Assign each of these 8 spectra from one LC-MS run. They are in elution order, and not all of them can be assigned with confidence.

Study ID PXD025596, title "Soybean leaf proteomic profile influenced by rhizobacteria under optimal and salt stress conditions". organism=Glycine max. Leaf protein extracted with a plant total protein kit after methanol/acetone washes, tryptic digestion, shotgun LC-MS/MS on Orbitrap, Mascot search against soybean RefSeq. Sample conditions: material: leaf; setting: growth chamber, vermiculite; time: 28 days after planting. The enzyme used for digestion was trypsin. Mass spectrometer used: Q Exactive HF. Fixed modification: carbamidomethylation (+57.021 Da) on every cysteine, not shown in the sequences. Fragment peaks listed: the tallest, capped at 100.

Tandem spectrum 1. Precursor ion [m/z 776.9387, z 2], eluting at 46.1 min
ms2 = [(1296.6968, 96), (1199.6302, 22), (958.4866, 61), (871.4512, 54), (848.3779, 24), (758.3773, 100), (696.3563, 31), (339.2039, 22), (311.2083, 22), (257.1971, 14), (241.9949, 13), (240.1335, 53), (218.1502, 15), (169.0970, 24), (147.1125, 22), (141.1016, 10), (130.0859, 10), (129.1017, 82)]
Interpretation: KKPAAVSPANEELAK
ID confidence: probable
Chemical formula: C68H117N19O22
Ion assignments: 147.1125 [y1] | 218.1502 [y2] | 871.4512 [y8] | 958.4866 [y9] | 1199.6302 [y12] | 1296.6968 [y13] | 257.1971 [b2] | 129.1017 [y1-H2O] | 130.0859 [y1-NH3] | 141.1016 [internal PA-CO] | 169.0970 [internal PA] | 240.1335 [internal PAA] | 339.2039 [internal PAAV]

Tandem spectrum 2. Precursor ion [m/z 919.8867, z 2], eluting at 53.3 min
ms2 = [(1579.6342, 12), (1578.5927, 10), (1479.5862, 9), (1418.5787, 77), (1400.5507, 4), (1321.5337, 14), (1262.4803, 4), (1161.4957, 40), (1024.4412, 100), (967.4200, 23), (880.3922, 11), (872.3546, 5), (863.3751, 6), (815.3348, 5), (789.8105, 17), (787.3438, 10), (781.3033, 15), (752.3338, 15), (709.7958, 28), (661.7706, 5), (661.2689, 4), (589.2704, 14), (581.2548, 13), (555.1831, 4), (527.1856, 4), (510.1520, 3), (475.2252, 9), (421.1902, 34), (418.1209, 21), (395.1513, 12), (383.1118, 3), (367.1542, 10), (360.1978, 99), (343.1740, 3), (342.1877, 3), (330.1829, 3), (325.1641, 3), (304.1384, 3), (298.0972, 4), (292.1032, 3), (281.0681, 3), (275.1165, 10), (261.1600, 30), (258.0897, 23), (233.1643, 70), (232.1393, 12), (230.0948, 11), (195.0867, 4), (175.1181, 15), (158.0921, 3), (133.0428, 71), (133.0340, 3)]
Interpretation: FICPCHGSQYNDQGR
ID confidence: confident
Chemical formula: C76H111N25O25S2
Ion assignments: 175.1181 [y1] | 232.1393 [y2] | 360.1978 [y3] | 475.2252 [y4] | 589.2704 [y5] | 752.3338 [y6] | 880.3922 [y7] | 967.4200 [y8] | 1024.4412 [y9] | 1161.4957 [y10] | 581.2548 [y10(2+)] | 1321.5337 [y11] | 661.2689 [y11(2+)] | 1418.5787 [y12] | 709.7958 [y12(2+)] | 1578.5927 [y13] | 789.8105 [y13(2+)] | 261.1600 [b2] | 421.1902 [b3] | 815.3348 [b6] | 872.3546 [b7] | 1479.5862 [b12] | 158.0921 [y1-NH3] | 342.1877 [y3-H2O] | 343.1740 [y3-NH3] | 863.3751 [y7-NH3] | 781.3033 [y13-NH3(2+)] | 233.1643 [a2] | 195.0867 [internal HG] | 230.0948 [internal CP-CO] | 258.0897 [internal CP] | 298.0972 [internal CH] | 395.1513 [internal PCH] | 418.1209 [internal CPC] | 555.1831 [internal CPCH] | 133.0428 [Imm-C(cam)] | 661.7706 [y11(2+) isotope]

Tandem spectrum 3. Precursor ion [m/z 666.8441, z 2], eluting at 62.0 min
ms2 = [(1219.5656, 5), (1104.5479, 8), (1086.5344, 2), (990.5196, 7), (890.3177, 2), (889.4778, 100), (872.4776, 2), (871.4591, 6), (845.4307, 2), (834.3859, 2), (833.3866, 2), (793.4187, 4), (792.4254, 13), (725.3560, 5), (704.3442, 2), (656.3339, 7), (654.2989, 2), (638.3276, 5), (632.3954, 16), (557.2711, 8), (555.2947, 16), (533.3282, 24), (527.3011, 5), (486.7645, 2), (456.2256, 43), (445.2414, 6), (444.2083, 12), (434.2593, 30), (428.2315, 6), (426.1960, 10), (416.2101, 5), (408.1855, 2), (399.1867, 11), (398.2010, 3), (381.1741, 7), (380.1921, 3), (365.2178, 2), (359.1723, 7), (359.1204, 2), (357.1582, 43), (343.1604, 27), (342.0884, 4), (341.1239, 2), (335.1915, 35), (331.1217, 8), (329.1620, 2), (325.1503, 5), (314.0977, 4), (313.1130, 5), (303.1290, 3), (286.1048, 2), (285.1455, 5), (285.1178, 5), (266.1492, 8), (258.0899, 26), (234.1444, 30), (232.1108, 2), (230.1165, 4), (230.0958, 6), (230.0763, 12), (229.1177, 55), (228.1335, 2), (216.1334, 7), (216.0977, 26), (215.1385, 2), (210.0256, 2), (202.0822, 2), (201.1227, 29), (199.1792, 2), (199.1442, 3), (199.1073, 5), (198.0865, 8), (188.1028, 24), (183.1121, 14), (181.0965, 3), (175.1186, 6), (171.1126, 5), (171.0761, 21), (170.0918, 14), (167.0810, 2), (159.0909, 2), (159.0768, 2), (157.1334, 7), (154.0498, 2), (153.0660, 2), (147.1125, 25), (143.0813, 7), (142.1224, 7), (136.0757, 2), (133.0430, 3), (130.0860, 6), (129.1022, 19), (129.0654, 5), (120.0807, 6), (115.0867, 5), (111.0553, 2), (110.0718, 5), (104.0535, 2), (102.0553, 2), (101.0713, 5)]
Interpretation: LDNTPCVVVTSK
ID confidence: confident
Chemical formula: C56H97N15O20S
Ion assignments: 147.1125 [y1] | 234.1444 [y2] | 335.1915 [y3] | 434.2593 [y4] | 533.3282 [y5] | 632.3954 [y6] | 792.4254 [y7] | 889.4778 [y8] | 445.2414 [y8(2+)] | 990.5196 [y9] | 229.1177 [b2] | 343.1604 [b3] | 444.2083 [b4] | 129.1022 [y1-H2O] | 130.0860 [y1-NH3] | 216.1334 [y2-H2O] | 486.7645 [y9-H2O(2+)] | 325.1503 [b3-H2O] | 426.1960 [b4-H2O] | 201.1227 [a2] | 416.2101 [a4] | 171.1126 [internal TP-CO] | 181.0965 [internal TP-H2O] | 188.1028 [internal NT-CO] | 198.0865 [internal NT-H2O] | 199.1073 [internal TP] | 199.1442 [internal VV] | 202.0822 [internal DN-CO] | 216.0977 [internal NT] | 230.0763 [internal DN] | 230.0958 [internal PC-CO] | 258.0899 [internal PC] | 313.1130 [internal DNT-H2O] | 331.1217 [internal DNT] | 357.1582 [internal PCV] | 359.1723 [internal CVV] | 456.2256 [internal PCVV] | 555.2947 [internal PCVVV] | 133.0430 [Imm-C(cam)]

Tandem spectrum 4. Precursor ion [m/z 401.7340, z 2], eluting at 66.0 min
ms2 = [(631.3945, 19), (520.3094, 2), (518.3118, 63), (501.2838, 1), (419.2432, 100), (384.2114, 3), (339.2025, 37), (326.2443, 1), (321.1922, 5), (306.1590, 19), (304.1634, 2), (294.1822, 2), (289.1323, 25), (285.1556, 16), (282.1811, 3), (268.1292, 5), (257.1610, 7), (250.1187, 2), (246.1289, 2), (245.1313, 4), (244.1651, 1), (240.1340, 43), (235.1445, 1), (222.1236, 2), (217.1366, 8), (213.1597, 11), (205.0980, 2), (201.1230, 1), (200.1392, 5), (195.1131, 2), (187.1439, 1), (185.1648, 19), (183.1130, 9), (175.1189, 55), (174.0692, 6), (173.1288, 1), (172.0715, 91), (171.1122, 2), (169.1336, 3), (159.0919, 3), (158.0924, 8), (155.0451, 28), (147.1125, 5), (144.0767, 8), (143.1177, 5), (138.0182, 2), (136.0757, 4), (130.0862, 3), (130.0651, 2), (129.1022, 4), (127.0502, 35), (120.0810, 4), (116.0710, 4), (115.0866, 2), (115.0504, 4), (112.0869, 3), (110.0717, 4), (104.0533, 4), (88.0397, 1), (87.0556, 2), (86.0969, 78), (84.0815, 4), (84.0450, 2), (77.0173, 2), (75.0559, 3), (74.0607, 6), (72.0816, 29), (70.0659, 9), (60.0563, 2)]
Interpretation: GNLVIMR
ID confidence: confident
Chemical formula: C34H63N11O9S
Ion assignments: 175.1189 [y1] | 306.1590 [y2] | 419.2432 [y3] | 518.3118 [y4] | 631.3945 [y5] | 172.0715 [b2] | 285.1556 [b3] | 158.0924 [y1-NH3] | 289.1323 [y2-NH3] | 501.2838 [y4-NH3] | 155.0451 [b2-NH3] | 268.1292 [b3-NH3] | 144.0767 [a2] | 257.1610 [a3] | 185.1648 [internal LV-CO] | 213.1597 [internal LV] | 217.1366 [internal IM-CO] | 245.1313 [internal IM] | 326.2443 [internal LVI] | 72.0816 [Imm-V] | 86.0969 [Imm-L/I] | 87.0556 [Imm-N] | 104.0533 [Imm-M] | 112.0869 [Imm-R-NH3]

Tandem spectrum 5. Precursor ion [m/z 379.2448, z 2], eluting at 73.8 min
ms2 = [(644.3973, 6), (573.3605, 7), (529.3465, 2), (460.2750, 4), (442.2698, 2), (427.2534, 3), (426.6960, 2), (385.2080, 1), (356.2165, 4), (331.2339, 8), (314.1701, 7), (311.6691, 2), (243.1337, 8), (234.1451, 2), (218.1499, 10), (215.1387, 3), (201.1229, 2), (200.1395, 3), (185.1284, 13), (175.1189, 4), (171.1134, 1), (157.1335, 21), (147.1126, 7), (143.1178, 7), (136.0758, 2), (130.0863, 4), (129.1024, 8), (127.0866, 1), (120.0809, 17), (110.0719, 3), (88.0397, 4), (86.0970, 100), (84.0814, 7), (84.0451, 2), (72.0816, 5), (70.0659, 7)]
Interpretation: LALELAK
ID confidence: likely
Other candidates: IALEIAK, unlikely
The I/L forms fit the peaks equally well.
Ion assignments under the best match: 147.1126 [y1] | 218.1499 [y2] | 331.2339 [y3] | 460.2750 [y4] | 573.3605 [y5] | 644.3973 [y6] | 185.1284 [b2] | 427.2534 [b4] | 129.1024 [y1-H2O] | 130.0863 [y1-NH3] | 200.1395 [y2-H2O] | 201.1229 [y2-NH3] | 442.2698 [y4-H2O] | 157.1335 [a2] | 215.1387 [internal LE-CO] | 243.1337 [internal LE] | 314.1701 [internal ALE] | 356.2165 [internal LEL] | 84.0451 [Imm-E-H2O] | 84.0814 [Imm-K-NH3] | 86.0970 [Imm-L/I]

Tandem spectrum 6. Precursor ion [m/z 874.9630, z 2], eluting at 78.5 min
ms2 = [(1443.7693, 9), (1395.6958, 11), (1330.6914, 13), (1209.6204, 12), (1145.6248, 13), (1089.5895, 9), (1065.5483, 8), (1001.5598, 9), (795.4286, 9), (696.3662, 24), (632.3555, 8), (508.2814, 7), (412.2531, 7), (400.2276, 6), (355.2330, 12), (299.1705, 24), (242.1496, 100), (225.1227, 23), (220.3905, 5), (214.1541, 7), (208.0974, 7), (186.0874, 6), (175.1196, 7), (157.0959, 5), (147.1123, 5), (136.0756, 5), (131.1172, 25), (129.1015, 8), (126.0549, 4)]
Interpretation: IQLGQGSAAQVTSTM[+15.9949]LK
ID confidence: confident
Chemical formula: C73H129N21O26S
Ion assignments: 147.1123 [y1] | 508.2814 [y4] | 696.3662 [y6] | 795.4286 [y7] | 1065.5483 [y10] | 1209.6204 [y12] | 242.1496 [b2] | 355.2330 [b3] | 412.2531 [b4] | 129.1015 [y1-H2O] | 1001.5598 [y10-CH4SO] | 1330.6914 [y14-CH4SO] | 1443.7693 [y15-CH4SO] | 225.1227 [b2-NH3] | 214.1541 [a2] | 186.0874 [internal GQ] | 299.1705 [internal QLG]

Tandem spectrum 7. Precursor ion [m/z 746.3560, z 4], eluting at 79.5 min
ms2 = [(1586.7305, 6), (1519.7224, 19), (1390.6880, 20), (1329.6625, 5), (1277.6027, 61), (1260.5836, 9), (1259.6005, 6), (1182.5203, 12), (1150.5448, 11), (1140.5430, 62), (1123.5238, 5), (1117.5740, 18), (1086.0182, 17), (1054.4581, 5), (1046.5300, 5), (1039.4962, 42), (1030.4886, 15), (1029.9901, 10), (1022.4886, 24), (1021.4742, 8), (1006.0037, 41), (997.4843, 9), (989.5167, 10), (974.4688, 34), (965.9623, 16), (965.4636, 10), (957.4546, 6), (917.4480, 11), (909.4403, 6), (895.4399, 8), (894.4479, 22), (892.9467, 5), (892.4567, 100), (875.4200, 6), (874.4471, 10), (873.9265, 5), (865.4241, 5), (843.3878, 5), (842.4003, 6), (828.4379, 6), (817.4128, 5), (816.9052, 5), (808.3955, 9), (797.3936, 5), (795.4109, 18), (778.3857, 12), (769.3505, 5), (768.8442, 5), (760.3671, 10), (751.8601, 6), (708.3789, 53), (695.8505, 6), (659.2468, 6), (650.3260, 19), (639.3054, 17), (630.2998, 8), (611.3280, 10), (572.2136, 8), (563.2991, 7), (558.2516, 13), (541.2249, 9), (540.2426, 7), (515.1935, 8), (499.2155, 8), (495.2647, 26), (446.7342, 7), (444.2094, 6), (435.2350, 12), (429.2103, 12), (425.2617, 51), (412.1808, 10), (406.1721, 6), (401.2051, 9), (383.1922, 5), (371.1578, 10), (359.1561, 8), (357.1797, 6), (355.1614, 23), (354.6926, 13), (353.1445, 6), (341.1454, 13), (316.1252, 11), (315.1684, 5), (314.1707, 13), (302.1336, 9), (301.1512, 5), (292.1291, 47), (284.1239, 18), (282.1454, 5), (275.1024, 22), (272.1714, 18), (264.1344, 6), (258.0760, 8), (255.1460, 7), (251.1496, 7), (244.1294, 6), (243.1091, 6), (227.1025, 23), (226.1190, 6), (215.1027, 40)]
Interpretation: VDVSGPEQCPEEGRLPDAGPPSPADHLR
ID confidence: confident
Chemical formula: C125H196N38O45S
Ion assignments: 425.2617 [y3] | 611.3280 [y5] | 708.3789 [y6] | 354.6926 [y6(2+)] | 795.4109 [y7] | 892.4567 [y8] | 446.7342 [y8(2+)] | 989.5167 [y9] | 495.2647 [y9(2+)] | 1046.5300 [y10] | 1117.5740 [y11] | 1329.6625 [y13] | 828.4379 [y16(2+)] | 892.9467 [y17(2+)] | 1006.0037 [y19(2+)] | 1086.0182 [y20(2+)] | 842.4003 [y23(3+)] | 215.1027 [b2] | 314.1707 [b3] | 401.2051 [b4] | 778.3857 [y7-NH3] | 874.4471 [y8-H2O] | 997.4843 [y19-NH3(2+)] | 383.1922 [b4-H2O] | 226.1190 [internal AGP] | 244.1294 [internal VSG] | 264.1344 [internal PPS-H2O] | 282.1454 [internal PPS] | 284.1239 [internal GPE] | 302.1336 [internal DVS] | 341.1454 [internal PDAG] | 355.1614 [internal PEQ] | 359.1561 [internal DVSG] | 371.1578 [internal SGPE] | 412.1808 [internal GPEQ] | 515.1935 [internal PEQC]
Likely co-fragmented peptide: YQNSNIEIHTFNQSQYPR, 3+, precursor 747.02. Ions: 272.1714 [y2] | 292.1291 [b2] | 406.1721 [b3] | 435.2350 [y3] | 650.3260 [y5] | 1039.4962 [y8] | 1140.5430 [y9] | 1277.6027 [y10] | 1390.6880 [y11] | 1519.7224 [y12]

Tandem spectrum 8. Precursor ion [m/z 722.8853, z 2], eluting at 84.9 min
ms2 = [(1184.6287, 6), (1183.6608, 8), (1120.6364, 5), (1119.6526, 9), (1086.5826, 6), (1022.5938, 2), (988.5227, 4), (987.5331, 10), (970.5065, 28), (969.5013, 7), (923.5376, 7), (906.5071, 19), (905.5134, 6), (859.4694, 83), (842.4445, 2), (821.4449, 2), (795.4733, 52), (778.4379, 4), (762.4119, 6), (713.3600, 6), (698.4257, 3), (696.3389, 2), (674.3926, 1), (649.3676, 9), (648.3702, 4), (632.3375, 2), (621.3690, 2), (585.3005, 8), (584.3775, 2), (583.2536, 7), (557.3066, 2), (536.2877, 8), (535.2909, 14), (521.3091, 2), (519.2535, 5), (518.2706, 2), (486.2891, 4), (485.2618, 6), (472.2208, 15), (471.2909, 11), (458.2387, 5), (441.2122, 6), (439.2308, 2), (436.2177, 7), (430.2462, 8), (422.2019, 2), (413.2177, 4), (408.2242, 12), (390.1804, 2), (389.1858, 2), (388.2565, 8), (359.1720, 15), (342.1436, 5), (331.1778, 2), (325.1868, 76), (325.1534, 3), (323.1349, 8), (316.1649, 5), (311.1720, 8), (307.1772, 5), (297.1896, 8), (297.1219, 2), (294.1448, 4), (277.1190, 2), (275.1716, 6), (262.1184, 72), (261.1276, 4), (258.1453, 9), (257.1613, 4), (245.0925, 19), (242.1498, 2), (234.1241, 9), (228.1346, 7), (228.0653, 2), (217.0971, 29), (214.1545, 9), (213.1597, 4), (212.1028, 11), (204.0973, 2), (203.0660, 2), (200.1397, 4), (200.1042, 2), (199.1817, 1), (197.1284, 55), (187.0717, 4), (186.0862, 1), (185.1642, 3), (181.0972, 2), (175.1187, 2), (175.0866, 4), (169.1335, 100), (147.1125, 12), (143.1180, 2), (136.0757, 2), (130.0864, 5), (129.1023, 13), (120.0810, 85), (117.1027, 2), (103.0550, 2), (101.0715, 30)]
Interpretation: FNPVQPNIM[+15.9949]LQK
ID confidence: confident
Chemical formula: C65H105N17O18S
Ion assignments: 147.1125 [y1] | 275.1716 [y2] | 388.2565 [y3] | 535.2909 [y4] | 648.3702 [y5] | 762.4119 [y6] | 859.4694 [y7] | 430.2462 [y7(2+)] | 987.5331 [y8] | 1086.5826 [y9] | 1183.6608 [y10] | 262.1184 [b2] | 359.1720 [b3] | 458.2387 [b4] | 129.1023 [y1-H2O] | 130.0864 [y1-NH3] | 257.1613 [y2-H2O] | 258.1453 [y2-NH3] | 471.2909 [y4-CH4SO] | 518.2706 [y4-NH3] | 584.3775 [y5-CH4SO] | 795.4733 [y7-CH4SO] | 842.4445 [y7-NH3] | 970.5065 [y8-NH3] | 1022.5938 [y9-CH4SO] | 1119.6526 [y10-CH4SO] | 245.0925 [b2-NH3] | 342.1436 [b3-NH3] | 441.2122 [b4-NH3] | 234.1241 [a2] | 331.1778 [a3] | 311.1720 [internal NPV] | 325.1868 [internal PVQ] | 389.1858 [internal M[+15.9949]LQ] | 439.2308 [internal NPVQ] | 472.2208 [internal PNIM[+15.9949]] | 649.3676 [internal PVQPNI] | 713.3600 [internal PNIM[+15.9949]LQ] | 101.0715 [Imm-Q] | 120.0810 [Imm-F]